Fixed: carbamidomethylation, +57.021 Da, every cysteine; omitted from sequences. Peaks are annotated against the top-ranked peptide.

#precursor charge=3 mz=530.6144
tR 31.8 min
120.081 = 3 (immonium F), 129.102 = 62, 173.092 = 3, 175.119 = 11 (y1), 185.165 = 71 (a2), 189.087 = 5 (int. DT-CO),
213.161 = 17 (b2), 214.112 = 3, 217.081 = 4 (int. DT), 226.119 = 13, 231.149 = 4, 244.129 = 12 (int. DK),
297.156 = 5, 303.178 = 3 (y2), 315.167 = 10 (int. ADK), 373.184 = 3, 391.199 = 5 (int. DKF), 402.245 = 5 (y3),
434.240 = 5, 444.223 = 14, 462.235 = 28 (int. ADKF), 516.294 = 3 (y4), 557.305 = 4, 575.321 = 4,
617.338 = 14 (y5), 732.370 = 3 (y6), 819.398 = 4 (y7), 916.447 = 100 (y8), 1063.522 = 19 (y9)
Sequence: VLADKFPSDTNVQR
Conf.: 99%
Other possibilities: nothing close
Mods: none
Chemical formula: C69H112N20O23
Calculated mass: 1588.8209 Da
Mass error: +0.3 ppm
Explained intensity: 72%
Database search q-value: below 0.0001
Residues whose order the peaks leave open: V1-L2, A3-K5

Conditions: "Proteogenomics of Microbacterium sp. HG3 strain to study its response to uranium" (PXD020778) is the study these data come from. Sample from Microbacterium sp. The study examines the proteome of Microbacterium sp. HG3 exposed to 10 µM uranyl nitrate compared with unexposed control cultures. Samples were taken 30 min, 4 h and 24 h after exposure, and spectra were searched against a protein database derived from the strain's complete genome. Experimental condition: strain: HG3. Proteins were proteolysed with trypsin. Run on Q Exactive HF.